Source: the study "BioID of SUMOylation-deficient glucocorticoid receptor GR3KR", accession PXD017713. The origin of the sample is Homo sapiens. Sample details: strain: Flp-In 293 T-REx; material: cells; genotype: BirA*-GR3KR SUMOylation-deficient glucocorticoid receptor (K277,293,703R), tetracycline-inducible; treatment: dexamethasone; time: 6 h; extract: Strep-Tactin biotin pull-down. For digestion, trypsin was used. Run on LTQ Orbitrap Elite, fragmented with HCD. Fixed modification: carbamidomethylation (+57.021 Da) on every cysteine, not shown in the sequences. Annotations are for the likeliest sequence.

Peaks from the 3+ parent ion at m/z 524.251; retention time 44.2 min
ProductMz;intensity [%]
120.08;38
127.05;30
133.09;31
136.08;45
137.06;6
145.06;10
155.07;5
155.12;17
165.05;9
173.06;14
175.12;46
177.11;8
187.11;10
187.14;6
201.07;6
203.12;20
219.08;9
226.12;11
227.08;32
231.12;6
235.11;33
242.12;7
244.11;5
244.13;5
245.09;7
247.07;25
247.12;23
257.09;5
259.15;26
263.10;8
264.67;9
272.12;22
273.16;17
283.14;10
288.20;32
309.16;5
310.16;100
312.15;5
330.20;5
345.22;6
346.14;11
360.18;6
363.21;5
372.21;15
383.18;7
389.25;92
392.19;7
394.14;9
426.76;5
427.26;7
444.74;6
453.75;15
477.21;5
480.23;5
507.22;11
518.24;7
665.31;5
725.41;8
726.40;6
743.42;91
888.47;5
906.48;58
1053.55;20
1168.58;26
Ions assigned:
175.12 → y1 +R
288.20 → y2 +L
389.25 → y3 +T
743.42 → y4 +K(+226.08)
372.21 → y4++
906.48 → y5 +Y
453.75 → y5++
1053.55 → y6 +F
1168.58 → y7 +D
173.06 → b2 +GD
272.12 → b3 +V
725.41 → y4-H2O
363.21 → y4-H2O++
888.47 → y5-H2O
444.74 → y5-H2O++
145.06 → a2
244.13 → a3
518.24 → precursor-H2O+++
203.12 → int VM-CO
219.08 → int MD-CO
231.12 → int VM
235.11 → int DF-CO
247.07 → int MD
263.10 → int DF
346.14 → int DVM
394.14 → int MDF
665.31 → int FYK(+226.08)
120.08 → immonium F
136.08 → immonium Y
Possible identities:
  GDVMDFYK(+226.08)TLR 0.90
Formula: C70H107N17O20S2 | Calculated mass: 1569.7320 Da | Source protein: Glucocorticoid receptor (NR3C1, P04150) | Location: 24-34 | Neutral mass: 1569.731 Da | Order not shown by the fragments: G1-D2